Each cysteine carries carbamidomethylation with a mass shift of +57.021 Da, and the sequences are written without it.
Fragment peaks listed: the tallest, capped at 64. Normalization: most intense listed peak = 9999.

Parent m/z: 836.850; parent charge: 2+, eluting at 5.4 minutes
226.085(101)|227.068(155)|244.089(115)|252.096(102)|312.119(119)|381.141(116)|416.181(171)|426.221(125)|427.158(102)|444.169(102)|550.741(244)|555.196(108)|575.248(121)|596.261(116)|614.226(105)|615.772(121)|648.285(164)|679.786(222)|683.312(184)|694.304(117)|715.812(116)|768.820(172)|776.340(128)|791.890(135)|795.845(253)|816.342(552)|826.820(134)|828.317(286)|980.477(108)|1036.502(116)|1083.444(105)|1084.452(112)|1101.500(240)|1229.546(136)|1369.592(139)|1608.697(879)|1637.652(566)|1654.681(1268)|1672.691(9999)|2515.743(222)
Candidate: ENAEEGQVNM[+15.9949]ENHR
Confidence in the match: fairly confident, 90%
Elemental formula: C64H101N23O28S
Monoisotopic mass: 1671.6907 Da
Matched intensity: 67%
Cleavages seen: 6 of 13
Species: Bos taurus
Neutral mass: 1671.685 Da
Residues whose order the peaks leave open: E1-N2, G6-V8, N9-E11, N12-R14
Peak assignments:
y3 +NHR: 426.22
y6 +NM[+15.9949]E: 816.34
y9(2+) +GQV: 550.74
y10 +E: 1229.55
y11(2+) +E: 679.79
b2 +EN: 244.09
b4 +AE: 444.17
y9-NH3: 1083.44
b2-H2O: 226.09
b2-NH3: 227.07
b5-H2O: 555.20
parent-NH3(2+): 828.32
parent: 1672.69
y9-NH3+i: 1084.45

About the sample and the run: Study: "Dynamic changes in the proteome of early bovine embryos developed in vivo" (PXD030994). Sample source (organism): Bos taurus. Sample conditions: strain: Holstein (donor dams); material: pooled embryos; setting: developed in vivo; time: blastocyst. Digest: trypsin. Run on timsTOF Pro.